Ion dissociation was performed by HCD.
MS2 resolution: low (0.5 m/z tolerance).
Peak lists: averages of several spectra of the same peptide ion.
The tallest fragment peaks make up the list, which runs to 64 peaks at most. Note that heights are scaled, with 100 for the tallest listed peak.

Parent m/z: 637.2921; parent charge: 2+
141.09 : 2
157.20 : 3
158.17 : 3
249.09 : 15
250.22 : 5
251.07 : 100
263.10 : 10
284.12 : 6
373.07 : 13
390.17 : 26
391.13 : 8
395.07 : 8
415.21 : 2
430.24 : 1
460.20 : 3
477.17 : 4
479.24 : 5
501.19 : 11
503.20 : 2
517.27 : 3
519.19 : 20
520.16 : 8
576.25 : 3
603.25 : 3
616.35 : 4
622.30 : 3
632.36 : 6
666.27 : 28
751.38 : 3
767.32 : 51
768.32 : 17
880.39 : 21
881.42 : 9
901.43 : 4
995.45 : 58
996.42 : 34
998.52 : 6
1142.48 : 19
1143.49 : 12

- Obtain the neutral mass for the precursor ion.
  Applying (m/z − 1.00728) × 2 yields 1272.570 Da.

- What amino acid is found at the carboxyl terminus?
  K, lysine.

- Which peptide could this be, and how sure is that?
  MFDITFENEK [very strong, 99%]

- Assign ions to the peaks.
  y_3 = 390.17, y_4 = 519.19, y_5 = 666.27, y_6 = 767.32, y_7 = 880.39, y_8 = 995.45, y_9 = 1142.48, b_8 = 998.52, y_3-NH3 = 373.07, y_4-H2O = 501.19, a_2 = 251.07, a_4 = 479.24, y_3 M+1 = 391.13, y_4 M+1 = 520.16, y_6 M+1 = 768.32, y_7 M+1 = 881.42, y_8 M+1 = 996.42, y_9 M+1 = 1143.49

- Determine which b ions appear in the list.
  b8.

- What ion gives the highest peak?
  Peak m/z 251.07 -> a_2: the first 2 residues (MF), charge 1+, minus CO.

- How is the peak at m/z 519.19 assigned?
  m/z 519.19: y_4, the last 4 residues (ENEK), charge 1+.